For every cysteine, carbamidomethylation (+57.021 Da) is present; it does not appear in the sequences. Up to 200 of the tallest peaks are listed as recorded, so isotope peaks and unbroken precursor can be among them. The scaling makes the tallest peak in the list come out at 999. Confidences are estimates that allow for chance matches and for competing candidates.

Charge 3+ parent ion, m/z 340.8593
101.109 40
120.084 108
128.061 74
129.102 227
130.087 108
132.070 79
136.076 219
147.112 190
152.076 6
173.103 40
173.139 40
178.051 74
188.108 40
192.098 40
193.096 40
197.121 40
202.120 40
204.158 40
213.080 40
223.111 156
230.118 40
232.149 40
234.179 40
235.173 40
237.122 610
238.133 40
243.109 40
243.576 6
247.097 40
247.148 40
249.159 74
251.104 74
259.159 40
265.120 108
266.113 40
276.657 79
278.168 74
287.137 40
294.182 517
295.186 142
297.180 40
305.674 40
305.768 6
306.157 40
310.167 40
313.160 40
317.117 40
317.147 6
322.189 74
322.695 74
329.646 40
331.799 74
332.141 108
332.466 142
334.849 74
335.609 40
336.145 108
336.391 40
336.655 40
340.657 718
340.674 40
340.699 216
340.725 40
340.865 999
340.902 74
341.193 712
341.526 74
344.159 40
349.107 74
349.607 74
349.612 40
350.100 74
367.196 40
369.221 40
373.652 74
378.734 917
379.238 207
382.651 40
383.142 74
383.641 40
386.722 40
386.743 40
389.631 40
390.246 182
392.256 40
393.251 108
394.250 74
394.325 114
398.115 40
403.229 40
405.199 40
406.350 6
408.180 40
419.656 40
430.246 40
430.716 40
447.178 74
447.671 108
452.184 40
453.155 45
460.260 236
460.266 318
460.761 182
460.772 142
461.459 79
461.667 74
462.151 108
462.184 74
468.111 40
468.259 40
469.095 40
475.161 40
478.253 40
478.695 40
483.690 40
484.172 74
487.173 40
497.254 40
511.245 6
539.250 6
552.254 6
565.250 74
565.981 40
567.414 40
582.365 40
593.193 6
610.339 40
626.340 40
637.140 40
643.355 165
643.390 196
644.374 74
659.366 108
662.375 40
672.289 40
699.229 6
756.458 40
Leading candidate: TYLGRPWK
Confidence: 98%
PTMs: none
Calculated mass: 1019.5553 Da
Precursor mass error: +0.8 ppm
Share of listed intensity explained: 40%
Neutral mass: 1019.556 Da
Assignments: y1 at 147.112, y3 at 430.246, y5 at 643.355, y5^2 at 322.189, y6 at 756.458, y6^2 at 378.734, y7^2 at 460.260, b2 at 265.120, y1-H2O at 129.102, y1-NH3 at 130.087, y5-NH3 at 626.340, a2 at 237.122, prec-H2O^3 at 334.849, prec^3 at 340.865, imm K at 101.109, imm Y at 136.076, prec^3+i at 341.193, prec^3+2i at 341.526, y6^2+i at 379.238, y7^2+i at 460.761

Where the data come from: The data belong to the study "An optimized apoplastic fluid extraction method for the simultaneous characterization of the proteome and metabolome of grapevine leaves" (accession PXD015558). Species sampled: Vitis vinifera. Experimental condition: material: leaf apoplastic fluid; extract: apoplastic proteins, methanol/ammonium acetate precipitated, in-gel trypsin digest. The peptides come from proteins digested with trypsin. Instrument used: TripleTOF 6600.